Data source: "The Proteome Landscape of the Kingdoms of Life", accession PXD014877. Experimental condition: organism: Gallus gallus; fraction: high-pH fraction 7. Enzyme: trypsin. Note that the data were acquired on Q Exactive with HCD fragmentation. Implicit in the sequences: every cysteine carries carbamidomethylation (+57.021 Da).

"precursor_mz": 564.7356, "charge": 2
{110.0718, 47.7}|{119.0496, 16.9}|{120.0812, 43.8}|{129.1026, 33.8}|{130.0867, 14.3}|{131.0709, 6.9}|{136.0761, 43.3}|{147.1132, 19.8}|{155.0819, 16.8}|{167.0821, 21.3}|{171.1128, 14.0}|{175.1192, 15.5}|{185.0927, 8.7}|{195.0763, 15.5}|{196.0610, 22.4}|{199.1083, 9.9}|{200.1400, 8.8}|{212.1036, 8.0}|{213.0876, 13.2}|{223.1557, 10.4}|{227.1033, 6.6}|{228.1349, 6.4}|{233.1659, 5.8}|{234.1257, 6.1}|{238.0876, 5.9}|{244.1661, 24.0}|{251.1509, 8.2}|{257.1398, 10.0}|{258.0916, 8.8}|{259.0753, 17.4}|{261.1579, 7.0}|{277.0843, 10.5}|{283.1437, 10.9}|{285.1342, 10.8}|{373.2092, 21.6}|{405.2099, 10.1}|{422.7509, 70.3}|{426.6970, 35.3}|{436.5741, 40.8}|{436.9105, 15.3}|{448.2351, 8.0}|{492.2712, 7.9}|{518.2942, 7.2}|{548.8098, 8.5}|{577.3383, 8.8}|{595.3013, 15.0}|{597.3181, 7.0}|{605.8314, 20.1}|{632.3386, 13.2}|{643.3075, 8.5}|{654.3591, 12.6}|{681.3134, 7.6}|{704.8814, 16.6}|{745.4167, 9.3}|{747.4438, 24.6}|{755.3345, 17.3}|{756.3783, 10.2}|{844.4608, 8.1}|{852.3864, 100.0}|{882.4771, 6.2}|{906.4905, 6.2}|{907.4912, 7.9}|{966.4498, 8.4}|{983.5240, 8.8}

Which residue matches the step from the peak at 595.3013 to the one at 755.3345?
The gap comes to 160.0332. The residue that fits is cysteine (C) with carbamidomethylation, residue mass 160.0306.

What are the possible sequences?
* EM(ox)PCFCLR (0.99)

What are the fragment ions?
- immonium F, 120.0812
- y(1), 175.1192
- b(2)-CH4SO, 213.0876
- b(2)-H2O, 259.0753
- b(2), 277.0843
- y(6)^2, 426.6970
- y(3), 448.2351
- y(4), 595.3013
- y(5), 755.3345
- y(6), 852.3864

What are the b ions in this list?
b2.

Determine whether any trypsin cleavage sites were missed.
None present.

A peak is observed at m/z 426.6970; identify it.
m/z 426.6970, ion y(6)^2, the last 6 residues (PCFCLR), charge 2+.